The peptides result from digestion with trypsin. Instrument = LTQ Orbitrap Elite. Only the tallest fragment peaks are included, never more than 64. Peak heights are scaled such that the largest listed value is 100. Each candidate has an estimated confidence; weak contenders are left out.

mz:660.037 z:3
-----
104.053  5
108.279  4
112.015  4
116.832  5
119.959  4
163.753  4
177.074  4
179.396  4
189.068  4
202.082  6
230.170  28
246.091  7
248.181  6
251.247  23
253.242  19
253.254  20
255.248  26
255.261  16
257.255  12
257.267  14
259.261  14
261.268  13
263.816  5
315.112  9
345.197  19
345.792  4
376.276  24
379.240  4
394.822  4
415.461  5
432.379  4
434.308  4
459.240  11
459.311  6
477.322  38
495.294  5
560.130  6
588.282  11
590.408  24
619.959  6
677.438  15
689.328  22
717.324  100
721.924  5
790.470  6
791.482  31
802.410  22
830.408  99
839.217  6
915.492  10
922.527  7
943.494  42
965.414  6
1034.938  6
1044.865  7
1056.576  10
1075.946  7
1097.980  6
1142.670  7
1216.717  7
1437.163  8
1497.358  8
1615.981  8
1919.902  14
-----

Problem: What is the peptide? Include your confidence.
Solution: [+229.1629]-N[+0.9840]GGEELLLMNSLTK[+229.1629] (0.99)

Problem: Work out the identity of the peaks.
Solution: b5 at 717.32 | b6 at 830.41 | b7 at 943.49 | y2 at 477.32 | y5 at 791.48 | whole tag at 230.17 | y1 at 376.28 | y3 at 590.41 | a6 at 802.41 | a5 at 689.33 | b1 at 345.20 | y4 at 677.44 | b3 at 459.24 | b4 at 588.28 | a7 at 915.49 | b8 at 1056.58 | y6 at 922.53 | int MN at 246.09 | y2-H2O at 459.31 | int NS at 202.08 | imm(M) at 104.05

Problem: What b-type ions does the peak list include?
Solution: b1, b3, b4, b5, b6, b7 and b8.

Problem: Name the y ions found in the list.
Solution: y1, y2, y3, y4, y5 and y6.

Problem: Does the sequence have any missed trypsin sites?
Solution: None were missed.